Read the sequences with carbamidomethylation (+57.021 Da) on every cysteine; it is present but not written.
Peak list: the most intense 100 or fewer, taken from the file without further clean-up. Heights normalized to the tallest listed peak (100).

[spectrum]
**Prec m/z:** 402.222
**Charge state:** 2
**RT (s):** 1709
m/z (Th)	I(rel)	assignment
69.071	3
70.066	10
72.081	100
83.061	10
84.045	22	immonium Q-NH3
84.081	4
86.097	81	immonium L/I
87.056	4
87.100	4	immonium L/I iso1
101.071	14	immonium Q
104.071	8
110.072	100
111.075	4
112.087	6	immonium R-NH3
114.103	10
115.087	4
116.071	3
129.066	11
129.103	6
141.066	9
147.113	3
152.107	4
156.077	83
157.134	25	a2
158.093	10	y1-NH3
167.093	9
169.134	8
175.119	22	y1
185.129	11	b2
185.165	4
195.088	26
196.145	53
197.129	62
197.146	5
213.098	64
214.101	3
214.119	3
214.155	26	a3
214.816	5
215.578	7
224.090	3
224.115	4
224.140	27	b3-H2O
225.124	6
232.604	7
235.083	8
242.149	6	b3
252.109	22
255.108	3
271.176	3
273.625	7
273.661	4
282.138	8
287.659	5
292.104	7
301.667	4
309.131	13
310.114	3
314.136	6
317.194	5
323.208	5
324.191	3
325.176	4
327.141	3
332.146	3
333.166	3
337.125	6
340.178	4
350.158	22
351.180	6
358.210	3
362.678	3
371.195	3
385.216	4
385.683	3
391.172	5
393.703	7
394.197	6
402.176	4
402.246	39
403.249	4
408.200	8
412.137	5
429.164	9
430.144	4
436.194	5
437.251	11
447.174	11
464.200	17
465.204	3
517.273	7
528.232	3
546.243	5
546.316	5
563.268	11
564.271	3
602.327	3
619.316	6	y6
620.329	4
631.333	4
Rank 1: IAGSAQTR (prob. 90%)
Mods: none | Monoisotopic mass: 802.4297 Da | Bond coverage: 3 of 7 | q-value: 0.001

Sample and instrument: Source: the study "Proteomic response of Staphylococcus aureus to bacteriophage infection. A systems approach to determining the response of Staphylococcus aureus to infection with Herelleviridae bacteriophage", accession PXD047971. Sample origin: Staphylococcus aureus. Digestion was done with trypsin. Instrument used: Q Exactive HF.